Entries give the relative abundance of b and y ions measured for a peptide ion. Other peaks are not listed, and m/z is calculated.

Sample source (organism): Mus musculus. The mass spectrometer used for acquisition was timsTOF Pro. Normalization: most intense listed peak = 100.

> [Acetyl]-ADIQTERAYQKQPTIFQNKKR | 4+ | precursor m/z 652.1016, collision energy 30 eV
342.166	67	b3
410.743	44	y6^2
428.712	37	b7^2
431.309	42	y3
467.285	36	y7^2
470.225	25	b4
517.809	49	y8^2
545.352	29	y4
566.335	100	y9^2
571.272	13	b5
630.365	54	y10^2
673.410	63	y5
694.412	35	y11^2
737.868	41	b12^2
758.441	35	y12^2
820.479	31	y6
836.918	46	b14^2
856.416	6	b7
893.460	31	b15^2
927.453	23	b8
933.563	45	y7
966.994	21	b16^2
1034.611	24	y8
1068.587	13	y17^2
1090.516	17	b9

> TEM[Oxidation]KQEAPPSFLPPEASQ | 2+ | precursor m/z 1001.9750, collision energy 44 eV
378.133	47	b3
531.241	78	y5
628.294	82	y6
741.378	44	y7
834.366	100	b7
1072.531	65	y10

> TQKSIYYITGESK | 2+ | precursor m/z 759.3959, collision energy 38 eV
358.208	69	b3
420.209	45	y4
445.241	55	b4
521.257	100	y5
558.325	42	b5
634.341	27	y6
721.388	47	b6
797.404	57	y7
884.451	66	b7
960.467	61	y8
997.535	35	b8
1073.551	41	y9

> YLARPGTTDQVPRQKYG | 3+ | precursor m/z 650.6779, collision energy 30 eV
504.293	28	b4
552.278	63	b10^2
596.309	54	y10^2
601.812	100	b11^2
650.338	64	b12^2
651.357	44	y5
658.367	50	b6
728.389	61	b13^2
748.410	59	y6
759.415	7	b7
837.440	40	y15^2
847.478	53	y7
856.466	42	b15^2
860.462	68	b8
893.982	56	y16^2
975.489	25	b9
975.537	14	y8
1103.548	13	b10

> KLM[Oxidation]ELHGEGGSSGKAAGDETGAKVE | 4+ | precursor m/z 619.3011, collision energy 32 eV
375.224	53	y3
384.707	23	b6^2
446.261	89	y4
477.739	77	b8^2
503.282	30	y5
506.250	47	b9^2
518.264	39	b4
534.761	65	b10^2
578.277	88	b11^2
604.330	33	y6
621.793	57	b12^2
631.348	8	b5
650.304	100	b13^2
703.842	88	y15^2
733.373	10	y7
749.870	29	b15^2
760.863	65	y17^2
825.384	87	y18^2
848.400	40	y8
853.895	64	y19^2
905.421	29	y9
976.458	43	y10
978.966	30	y21^2
986.457	65	b20^2
1011.493	57	b9
1014.968	54	b21^2
1047.495	21	y11

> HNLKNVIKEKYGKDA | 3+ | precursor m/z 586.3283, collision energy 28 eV
390.198	47	y4
410.245	80	b7^2
469.751	73	y8^2
493.288	60	b4
538.814	81	b9^2
553.262	76	y5
602.862	81	b10^2
607.331	29	b5
632.848	57	y11^2
681.357	100	y6
706.399	59	b6
753.438	38	y13^2
776.952	77	b13^2
810.399	67	y7
810.459	29	y14^2
819.484	26	b7
938.494	74	y8
947.578	20	b8
1051.578	38	y9

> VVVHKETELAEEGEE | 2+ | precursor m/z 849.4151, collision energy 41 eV
463.167	59	y4
563.366	33	b5
592.210	23	y5
663.247	100	y6
793.457	43	b7
922.499	52	b8
1035.583	37	b9

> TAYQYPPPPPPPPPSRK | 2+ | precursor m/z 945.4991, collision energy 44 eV
336.155	15	b3
464.214	55	b4
487.299	36	y4
584.352	100	y5
627.277	97	b5
681.404	56	y6
724.330	51	b6
778.457	51	y7
821.383	48	b7
875.510	17	y8
918.436	31	b8
972.562	34	y9
1015.488	25	b9
1069.615	44	y10